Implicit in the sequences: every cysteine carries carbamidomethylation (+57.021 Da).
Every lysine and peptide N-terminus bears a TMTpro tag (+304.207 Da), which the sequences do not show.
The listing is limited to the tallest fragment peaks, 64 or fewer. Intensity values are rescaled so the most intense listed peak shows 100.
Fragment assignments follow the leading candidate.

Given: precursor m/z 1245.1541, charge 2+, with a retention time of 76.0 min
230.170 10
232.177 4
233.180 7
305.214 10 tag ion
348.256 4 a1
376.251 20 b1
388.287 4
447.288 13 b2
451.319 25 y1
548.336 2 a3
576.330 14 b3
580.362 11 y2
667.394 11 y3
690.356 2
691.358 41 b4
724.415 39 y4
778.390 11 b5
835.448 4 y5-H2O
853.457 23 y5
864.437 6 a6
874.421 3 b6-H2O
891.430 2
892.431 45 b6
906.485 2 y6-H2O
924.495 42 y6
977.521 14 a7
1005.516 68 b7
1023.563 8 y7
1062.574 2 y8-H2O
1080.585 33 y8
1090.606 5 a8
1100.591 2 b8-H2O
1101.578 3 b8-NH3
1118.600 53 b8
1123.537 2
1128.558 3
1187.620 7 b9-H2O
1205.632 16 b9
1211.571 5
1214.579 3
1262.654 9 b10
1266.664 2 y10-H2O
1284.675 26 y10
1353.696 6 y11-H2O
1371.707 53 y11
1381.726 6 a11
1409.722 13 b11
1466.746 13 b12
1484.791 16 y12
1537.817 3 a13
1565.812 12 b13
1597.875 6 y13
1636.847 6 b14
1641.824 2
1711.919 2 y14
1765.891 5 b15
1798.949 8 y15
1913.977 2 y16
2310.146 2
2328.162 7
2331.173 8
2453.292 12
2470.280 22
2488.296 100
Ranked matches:
1. AAEDSNLISGFGVAEGSEK (99%)
Chemical formula: C95[13C]14H175N23[15N]4O38; Calculated monoisotopic mass: 2488.2942 Da; Mass error: -0.2 ppm; Matched intensity: 79%; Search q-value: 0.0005; Stretches of unproven order: none

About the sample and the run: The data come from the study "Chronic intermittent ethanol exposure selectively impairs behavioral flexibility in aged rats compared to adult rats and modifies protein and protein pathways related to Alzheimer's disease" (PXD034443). The sample comes from Rattus norvegicus. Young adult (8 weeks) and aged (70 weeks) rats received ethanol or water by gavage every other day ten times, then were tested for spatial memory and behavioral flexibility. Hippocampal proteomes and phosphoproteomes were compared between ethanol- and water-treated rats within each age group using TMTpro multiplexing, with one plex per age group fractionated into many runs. Sample conditions: material: hippocampus; time: aged (70 weeks old at start); tmt mix: ethanol gavage and water gavage rats; fraction: 19. Cleaved with trypsin. The experiment used Q Exactive HF as its mass spectrometer.